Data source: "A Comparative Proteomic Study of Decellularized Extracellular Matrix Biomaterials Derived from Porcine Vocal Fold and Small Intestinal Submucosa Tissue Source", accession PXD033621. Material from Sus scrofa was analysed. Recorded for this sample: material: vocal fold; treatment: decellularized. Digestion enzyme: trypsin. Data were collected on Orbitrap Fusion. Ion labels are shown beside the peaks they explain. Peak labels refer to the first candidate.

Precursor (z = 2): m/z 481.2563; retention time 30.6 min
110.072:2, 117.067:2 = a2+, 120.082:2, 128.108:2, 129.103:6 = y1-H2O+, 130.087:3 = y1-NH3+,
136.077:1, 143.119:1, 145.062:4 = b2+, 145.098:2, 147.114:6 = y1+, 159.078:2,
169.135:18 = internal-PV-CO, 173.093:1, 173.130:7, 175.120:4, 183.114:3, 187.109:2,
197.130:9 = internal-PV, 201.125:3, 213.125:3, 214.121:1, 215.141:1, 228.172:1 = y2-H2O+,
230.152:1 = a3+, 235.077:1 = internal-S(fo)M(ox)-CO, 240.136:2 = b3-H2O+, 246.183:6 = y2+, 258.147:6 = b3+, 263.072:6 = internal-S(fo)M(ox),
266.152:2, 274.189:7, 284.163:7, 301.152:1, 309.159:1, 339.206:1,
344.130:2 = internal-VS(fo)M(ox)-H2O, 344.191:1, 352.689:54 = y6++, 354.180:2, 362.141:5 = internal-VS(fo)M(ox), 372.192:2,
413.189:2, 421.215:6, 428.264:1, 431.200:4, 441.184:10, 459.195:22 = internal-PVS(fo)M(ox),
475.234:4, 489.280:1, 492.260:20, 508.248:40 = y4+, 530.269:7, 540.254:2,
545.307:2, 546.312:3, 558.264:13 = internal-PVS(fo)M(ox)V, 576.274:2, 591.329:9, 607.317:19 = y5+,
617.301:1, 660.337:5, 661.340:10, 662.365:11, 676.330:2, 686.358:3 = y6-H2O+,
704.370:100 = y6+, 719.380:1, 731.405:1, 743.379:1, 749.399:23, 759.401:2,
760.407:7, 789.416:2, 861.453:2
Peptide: SGIPVS(fo)M(ox)VK (85%)
PTMs: formylation on S6 and oxidation on M7
Molecular formula: C41H72N10O14S
Monoisotopic mass: 960.4950 Da
Precursor mass error: +3.1 ppm
Cleavages seen: 6 of 8
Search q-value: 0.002
Protein: BPI fold containing family B member 1 (BPIFB1, A0A4X1T1S8)
Residues: 439-447
Measured neutral mass: 960.498 Da
Residues the ladder does not order: S1-G2, S6-M7